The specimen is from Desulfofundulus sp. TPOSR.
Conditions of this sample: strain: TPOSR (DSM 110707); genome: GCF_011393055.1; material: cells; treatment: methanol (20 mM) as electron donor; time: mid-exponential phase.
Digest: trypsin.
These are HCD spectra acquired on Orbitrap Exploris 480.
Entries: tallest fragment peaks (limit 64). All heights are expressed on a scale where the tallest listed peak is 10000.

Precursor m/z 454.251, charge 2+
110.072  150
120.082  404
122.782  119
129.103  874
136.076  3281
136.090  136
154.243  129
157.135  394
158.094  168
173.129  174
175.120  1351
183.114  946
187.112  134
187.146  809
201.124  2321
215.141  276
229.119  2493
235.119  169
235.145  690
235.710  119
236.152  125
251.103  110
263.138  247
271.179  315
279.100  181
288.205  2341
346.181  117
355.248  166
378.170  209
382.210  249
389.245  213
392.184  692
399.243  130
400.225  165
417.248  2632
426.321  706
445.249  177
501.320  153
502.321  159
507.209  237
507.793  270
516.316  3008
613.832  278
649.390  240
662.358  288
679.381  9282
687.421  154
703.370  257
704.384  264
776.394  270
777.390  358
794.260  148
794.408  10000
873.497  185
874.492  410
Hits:
* LDYVELR - 0.95
PTMs: none
Calculated monoisotopic mass: 906.4811 Da
Intensity explained: 79%
Cleavages seen: 6 of 6
Neutral mass: 906.487 Da
Stretches of unproven order: none
Fragment annotation: 175.120 (y1) | 288.205 (y2) | 417.248 (y3) | 516.316 (y4) | 679.381 (y5) | 794.408 (y6) | 229.119 (b2) | 392.184 (b3) | 158.094 (y1-NH3) | 271.179 (y2-NH3) | 400.225 (y3-NH3) | 662.358 (y5-NH3) | 776.394 (y6-H2O) | 201.124 (a2) | 445.249 (prec-H2O++) | 251.103 (int(DY-CO)) | 279.100 (int(DY)) | 378.170 (int(DYV)) | 507.209 (int(DYVE)) | 136.076 (immonium Y)